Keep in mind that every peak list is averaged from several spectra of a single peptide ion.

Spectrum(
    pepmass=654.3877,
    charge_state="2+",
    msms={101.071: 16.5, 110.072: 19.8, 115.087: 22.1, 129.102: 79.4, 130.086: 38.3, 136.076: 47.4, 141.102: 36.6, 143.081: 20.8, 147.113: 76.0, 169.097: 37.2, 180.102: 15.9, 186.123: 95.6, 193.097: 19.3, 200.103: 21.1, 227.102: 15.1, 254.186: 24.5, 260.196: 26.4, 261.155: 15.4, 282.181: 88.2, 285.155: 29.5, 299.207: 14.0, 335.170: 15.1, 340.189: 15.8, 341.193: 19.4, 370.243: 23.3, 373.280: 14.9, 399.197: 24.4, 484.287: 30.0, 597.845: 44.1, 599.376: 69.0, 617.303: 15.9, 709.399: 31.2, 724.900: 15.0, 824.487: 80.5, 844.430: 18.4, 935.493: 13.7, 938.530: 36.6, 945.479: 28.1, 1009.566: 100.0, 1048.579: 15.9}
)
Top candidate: LK[+57.0215]ANPQPELLK, probability 95%
Share of listed intensity explained: 60%; Bond coverage: 8 of 10; Protein's organism: Escherichia coli; Residues the ladder does not order: P5-Q6, P7-E8
Explained peaks:
  101.071 imm. Q
  129.102 y1-H2O
  130.086 y1-NH3
  147.113 y1
  227.102 internal-PE
  260.196 y2
  282.181 b2-NH3
  299.207 b2
  340.189 internal-PEL
  370.243 b3
  373.280 y3
  484.287 b4
  597.845 y10²⁺
  599.376 y5
  709.399 b6
  824.487 y7
  935.493 b8
  938.530 y8
  1009.566 y9
  1048.579 b9

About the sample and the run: Origin (species): Escherichia coli. MS2 fragmentation method: HCD.